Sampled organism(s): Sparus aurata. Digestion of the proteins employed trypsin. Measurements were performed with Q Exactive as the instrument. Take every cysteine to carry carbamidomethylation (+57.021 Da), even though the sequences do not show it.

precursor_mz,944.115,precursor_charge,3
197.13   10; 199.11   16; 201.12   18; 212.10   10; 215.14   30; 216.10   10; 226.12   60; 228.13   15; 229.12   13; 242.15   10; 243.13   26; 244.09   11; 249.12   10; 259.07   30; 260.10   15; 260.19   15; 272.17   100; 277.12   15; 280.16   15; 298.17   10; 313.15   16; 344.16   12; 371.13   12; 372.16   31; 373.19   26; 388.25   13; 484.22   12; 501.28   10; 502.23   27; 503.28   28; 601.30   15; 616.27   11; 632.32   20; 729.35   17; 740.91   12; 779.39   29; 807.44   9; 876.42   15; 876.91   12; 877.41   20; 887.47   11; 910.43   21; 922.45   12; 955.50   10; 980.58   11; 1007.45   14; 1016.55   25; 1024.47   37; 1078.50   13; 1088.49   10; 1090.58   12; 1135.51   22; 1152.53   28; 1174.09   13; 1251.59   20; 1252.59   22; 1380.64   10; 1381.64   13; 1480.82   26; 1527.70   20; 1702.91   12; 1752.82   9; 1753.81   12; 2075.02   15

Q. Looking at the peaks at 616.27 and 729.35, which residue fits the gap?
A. A residue mass of 113.08, that of leucine or isoleucine (L/I), matches the observed gap of 113.08.

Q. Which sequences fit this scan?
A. LDQGMALFMAPQFEVQNMFEDQIK, 0.99

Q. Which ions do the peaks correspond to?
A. a2 (201.12) | b2 (229.12) | internal-GMA (260.10) | y2 (260.19) | internal-PQF (373.19) | y3 (388.25) | internal-PQFE (502.23) | y4 (503.28) | internal-PQFEV (601.30) | b6 (616.27) | y5 (632.32) | b7 (729.35) | y6 (779.39) | b8 (876.42) | y14^2+ (876.91) | y14^2+ iso1 (877.41) | y7 (910.43) | y8-NH3 (1007.45) | y8 (1024.47) | b10 (1078.50) | y9-NH3 (1135.51) | y9 (1152.53) | y10 (1251.59) | y10 iso1 (1252.59) | y11 (1380.64) | y11 iso1 (1381.64) | y12 (1527.70) | y14 (1752.82) | y14 iso1 (1753.81)

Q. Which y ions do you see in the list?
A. y2, y3, y4, y5, y6, y7, y8, y9, y10, y11, y12 and y14.

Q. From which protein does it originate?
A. Serpin family A member 10 (SERPINA10, A0A671W5J0), residues 122 to 145.

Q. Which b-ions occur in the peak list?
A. b2, b6, b7, b8 and b10.